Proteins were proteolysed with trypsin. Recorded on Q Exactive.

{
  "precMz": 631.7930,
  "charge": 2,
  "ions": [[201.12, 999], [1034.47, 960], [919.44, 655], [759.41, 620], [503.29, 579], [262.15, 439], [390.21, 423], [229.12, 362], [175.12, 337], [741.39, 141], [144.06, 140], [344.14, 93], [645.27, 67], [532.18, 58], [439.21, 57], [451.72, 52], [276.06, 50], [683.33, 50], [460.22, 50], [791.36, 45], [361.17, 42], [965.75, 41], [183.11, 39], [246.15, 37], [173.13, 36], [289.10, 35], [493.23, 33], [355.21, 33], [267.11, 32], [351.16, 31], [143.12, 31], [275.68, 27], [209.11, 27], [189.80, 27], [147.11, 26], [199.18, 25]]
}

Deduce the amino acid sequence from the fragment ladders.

The precursor appears at m/z 631.7930 with charge 2+; its neutral mass is 1261.571 Da.

y-ion series, C-terminus onward, starting at 19.018 (water plus a proton):
y1 175.12: +156.10 = R
y2 262.15: +87.03 = S
y3 390.21: +128.06 = Q
y4 503.29: +113.08 = L/I
y6 759.41: +256.12 = tentatively Q + Q
y7 919.44: +160.03 = C(+57.02)
y8 1034.47: +115.03 = D
Going from the last y ion to the whole peptide (MH+): 228.11 = a mass that would fit D + L/I, or E + V, or M + P

Stepping through the b ions from the N-terminus, beginning from a proton (1.007):
b2 229.12: +228.11 = a mass that would fit D + L/I, or E + V, or M + P
b3 344.14: +115.02 = D

So far the sequence reads <gap 228.11>DC[Carbamidomethyl]<gap 256.12>LQSR, with masses in place of the unread parts. Each L may be isoleucine.

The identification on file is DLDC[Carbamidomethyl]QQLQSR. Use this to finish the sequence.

228.11: DL, 228.111 by calculation
256.12: QQ, 256.117 by calculation
Its calculated mass is 1261.572 Da, and the precursor gives 1261.571.

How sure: 0.99
Peak assignments:
* 175.12 = y(1)
* 201.12 = a(2)
* 229.12 = b(2)
* 262.15 = y(2)
* 276.06 = internal DC[Carbamidomethyl]
* 289.10 = internal C[Carbamidomethyl]Q
* 344.14 = b(3)
* 390.21 = y(3)
* 460.22 = y(7)^2+
* 503.29 = y(4)
* 532.18 = internal DC[Carbamidomethyl]QQ
* 759.41 = y(6)
* 919.44 = y(7)
* 1034.47 = y(8)